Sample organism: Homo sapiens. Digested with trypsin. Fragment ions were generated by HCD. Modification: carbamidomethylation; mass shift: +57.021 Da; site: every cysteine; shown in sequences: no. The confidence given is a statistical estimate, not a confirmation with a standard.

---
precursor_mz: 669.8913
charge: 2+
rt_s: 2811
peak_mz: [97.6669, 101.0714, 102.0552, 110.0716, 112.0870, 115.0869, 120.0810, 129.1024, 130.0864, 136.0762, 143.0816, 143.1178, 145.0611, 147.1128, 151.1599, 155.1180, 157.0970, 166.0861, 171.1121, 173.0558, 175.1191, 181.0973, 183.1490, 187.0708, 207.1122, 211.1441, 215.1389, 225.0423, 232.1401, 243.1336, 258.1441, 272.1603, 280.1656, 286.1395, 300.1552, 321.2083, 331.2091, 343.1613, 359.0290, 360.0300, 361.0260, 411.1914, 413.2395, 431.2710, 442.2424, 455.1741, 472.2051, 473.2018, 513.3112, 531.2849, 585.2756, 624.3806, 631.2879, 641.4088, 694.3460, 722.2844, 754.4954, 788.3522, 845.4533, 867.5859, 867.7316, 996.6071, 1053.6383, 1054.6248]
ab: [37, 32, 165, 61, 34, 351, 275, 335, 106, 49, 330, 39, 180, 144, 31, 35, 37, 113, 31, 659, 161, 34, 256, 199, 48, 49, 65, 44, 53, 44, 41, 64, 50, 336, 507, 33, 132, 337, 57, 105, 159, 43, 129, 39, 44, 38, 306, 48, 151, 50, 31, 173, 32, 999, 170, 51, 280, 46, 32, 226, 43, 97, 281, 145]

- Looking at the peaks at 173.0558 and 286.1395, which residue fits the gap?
  The gap comes to 113.0837. The residue that fits is leucine or isoleucine (L/I), residue mass 113.0841.

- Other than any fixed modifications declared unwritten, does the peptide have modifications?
  Yes, the peptide bears carbamylation on the N-terminus.

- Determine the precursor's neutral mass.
  1337.768 Da, i.e. (m/z − 1.00728) × 2.

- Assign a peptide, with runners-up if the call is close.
  (carb)-ELGELIPLRQK - 99%

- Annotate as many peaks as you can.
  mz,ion
147.1128,y1+
431.2710,y3+
641.4088,y5+
321.2083,y5++
754.4954,y6+
867.5859,y7+
1053.6383,y9+
173.0558,b1+
286.1395,b2+
343.1613,b3+
472.2051,b4+
129.1024,y1-H2O+
130.0864,y1-NH3+
624.3806,y5-NH3+
145.0611,a1+
258.1441,a2+
143.1178,int(LG-CO)
171.1121,int(LG)
183.1490,int(IP-CO)
187.0708,int(GE)
211.1441,int(IP)
215.1389,int(EL-CO)
243.1336,int(EL)
300.1552,int(LGE)
413.2395,int(LGEL)
101.0714,immonium Q
102.0552,immonium E
112.0870,immonium R-NH3

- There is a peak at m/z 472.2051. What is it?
  Ion: b4+. m/z: 472.2051. Corresponds to the first 4 residues (ELGE), charge 1+.

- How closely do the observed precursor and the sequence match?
  Using the theoretical m/z of 669.8906, one obtains an error of +1.0 ppm.

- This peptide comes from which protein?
  Nuclear mitotic apparatus protein 1 (NUMA1, Q14980), residues 1405 to 1415.